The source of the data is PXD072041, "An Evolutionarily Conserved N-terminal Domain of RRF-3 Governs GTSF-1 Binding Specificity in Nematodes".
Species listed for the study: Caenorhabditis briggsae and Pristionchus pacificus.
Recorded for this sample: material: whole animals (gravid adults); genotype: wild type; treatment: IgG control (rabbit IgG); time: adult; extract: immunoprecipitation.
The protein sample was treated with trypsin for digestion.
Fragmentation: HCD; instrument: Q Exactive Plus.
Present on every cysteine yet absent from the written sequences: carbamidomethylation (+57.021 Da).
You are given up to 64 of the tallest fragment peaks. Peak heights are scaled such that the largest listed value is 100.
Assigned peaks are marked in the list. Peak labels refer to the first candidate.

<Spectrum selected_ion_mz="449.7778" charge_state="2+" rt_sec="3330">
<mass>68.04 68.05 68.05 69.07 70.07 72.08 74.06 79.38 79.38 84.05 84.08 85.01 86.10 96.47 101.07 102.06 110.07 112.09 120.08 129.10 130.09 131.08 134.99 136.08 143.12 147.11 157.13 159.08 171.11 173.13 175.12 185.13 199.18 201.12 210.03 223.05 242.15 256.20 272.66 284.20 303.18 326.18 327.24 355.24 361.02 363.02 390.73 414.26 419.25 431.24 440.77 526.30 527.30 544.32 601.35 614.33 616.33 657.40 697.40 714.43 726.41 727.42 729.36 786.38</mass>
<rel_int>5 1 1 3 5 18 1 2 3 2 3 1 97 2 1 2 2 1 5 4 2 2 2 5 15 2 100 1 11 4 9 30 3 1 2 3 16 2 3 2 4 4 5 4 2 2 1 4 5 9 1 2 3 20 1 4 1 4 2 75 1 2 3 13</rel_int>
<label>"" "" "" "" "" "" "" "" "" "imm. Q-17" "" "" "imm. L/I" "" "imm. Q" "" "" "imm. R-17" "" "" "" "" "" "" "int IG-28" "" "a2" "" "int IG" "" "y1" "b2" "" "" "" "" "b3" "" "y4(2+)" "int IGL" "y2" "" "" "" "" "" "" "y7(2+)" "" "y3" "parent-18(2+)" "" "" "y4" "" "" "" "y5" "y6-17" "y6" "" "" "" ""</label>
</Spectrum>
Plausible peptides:
- AIGLLQQR - near certain
Precursor error: +1.6 ppm | Share of listed intensity explained: 74% | Bond coverage: 7 of 7 | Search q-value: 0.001 | Order not shown by the fragments: none